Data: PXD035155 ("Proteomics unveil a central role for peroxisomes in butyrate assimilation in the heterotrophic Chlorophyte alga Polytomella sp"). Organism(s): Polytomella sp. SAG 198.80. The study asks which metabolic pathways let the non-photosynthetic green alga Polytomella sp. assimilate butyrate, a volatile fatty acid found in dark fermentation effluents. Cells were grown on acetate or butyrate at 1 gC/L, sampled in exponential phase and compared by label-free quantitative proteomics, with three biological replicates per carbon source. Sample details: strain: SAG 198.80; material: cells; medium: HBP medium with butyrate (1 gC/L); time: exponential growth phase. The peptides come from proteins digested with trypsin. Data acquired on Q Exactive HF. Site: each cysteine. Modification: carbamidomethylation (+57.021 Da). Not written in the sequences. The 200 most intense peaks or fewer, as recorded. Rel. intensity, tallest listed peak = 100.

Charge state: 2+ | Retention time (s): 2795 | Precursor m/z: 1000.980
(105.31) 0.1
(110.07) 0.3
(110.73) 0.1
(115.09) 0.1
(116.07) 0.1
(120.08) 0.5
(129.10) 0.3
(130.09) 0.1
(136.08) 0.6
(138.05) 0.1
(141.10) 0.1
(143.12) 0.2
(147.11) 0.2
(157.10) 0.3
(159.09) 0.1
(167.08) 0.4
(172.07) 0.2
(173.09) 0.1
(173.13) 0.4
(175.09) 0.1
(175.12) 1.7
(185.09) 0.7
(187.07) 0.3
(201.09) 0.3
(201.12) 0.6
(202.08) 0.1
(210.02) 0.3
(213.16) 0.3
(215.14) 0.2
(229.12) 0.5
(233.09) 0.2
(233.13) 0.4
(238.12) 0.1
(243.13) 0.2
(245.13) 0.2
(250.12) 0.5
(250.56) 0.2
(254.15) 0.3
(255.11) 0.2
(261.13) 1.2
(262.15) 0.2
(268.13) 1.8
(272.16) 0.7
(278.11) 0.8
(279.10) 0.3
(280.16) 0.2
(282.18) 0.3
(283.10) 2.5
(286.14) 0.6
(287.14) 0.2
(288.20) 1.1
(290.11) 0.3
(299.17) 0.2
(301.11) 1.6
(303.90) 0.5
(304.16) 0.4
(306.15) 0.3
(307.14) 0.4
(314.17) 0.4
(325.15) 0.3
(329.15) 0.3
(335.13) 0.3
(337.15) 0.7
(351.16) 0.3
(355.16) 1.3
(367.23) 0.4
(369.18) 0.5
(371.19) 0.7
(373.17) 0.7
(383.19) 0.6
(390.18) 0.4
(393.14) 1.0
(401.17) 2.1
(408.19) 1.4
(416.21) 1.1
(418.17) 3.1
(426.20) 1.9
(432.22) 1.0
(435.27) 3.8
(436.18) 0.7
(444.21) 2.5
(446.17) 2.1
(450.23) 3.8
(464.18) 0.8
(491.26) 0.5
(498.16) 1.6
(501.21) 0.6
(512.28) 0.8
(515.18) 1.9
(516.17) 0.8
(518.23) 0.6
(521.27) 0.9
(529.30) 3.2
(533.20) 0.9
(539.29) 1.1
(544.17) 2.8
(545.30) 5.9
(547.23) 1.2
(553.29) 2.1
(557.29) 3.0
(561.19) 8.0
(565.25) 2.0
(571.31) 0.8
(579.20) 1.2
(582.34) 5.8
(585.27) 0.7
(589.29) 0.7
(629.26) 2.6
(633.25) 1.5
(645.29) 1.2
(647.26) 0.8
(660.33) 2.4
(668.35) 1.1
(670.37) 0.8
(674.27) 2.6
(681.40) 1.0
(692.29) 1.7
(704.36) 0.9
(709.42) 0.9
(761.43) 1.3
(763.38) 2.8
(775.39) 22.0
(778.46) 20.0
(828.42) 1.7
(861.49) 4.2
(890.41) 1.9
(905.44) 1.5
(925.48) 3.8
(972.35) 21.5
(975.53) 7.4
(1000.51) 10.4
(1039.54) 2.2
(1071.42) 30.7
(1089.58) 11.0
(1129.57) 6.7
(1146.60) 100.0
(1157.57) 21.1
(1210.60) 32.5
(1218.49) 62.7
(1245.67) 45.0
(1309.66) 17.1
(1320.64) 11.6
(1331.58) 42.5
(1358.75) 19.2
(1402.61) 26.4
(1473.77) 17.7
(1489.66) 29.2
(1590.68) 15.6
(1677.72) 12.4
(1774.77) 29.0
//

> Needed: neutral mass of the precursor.
Neutral mass = 2 × (m/z − 1.00728) = 1999.945 Da.

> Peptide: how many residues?
Residue count: 17.

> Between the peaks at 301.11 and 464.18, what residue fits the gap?
Gap: 163.07 | Match: tyrosine (Y) | Residue mass: 163.06

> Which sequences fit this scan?
1) EGNYDLVGNNM(ox)PVFFIR (confident, 99%)

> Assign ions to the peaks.
1146.60 y10-CH4SO; 1245.67 y11-CH4SO; 1210.60 y10; 778.46 y6; 1358.75 y12-CH4SO; 1309.66 y11; 1089.58 y9-CH4SO; 561.19 b5-H2O; 582.34 y4; 861.49 y7-CH4SO; 435.27 y3; 674.27 b6-H2O; 283.10 b3-H2O; 1039.54 y8; 446.17 b4-H2O; 692.29 b6; 175.12 y1; 301.11 b3; 761.43 y6-NH3; 579.20 b5; 288.20 y2; 681.40 y5; 464.18 b4; 436.18 a4; 136.08 Y immonium; 120.08 F immonium; 187.07 b2

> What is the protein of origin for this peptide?
catalase (PPAR00522_LOCUS17514, A0A7S0VC05, Polytomella parva), residues 17 to 33.